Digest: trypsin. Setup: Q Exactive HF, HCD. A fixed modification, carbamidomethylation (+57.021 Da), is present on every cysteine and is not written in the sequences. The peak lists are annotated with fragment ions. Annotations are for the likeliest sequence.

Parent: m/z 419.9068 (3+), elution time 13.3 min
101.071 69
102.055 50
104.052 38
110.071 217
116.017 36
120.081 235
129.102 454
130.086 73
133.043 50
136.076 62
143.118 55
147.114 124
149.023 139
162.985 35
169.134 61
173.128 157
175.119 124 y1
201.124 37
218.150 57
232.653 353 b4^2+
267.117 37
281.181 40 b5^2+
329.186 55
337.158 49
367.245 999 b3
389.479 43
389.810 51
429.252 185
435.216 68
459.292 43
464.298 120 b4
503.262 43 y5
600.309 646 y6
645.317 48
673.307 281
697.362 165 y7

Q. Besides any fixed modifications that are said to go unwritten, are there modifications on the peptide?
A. No, none to report.

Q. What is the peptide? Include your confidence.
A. RPLPPPPGSSPR, probability 99%

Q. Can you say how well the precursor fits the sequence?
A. That is an error of -0.3 ppm, since the calculated m/z is 419.9069.

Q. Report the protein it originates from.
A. Fibronectin type III domain-containing protein 1 (FNDC1, Q4ZHG4), residues 1242 to 1253.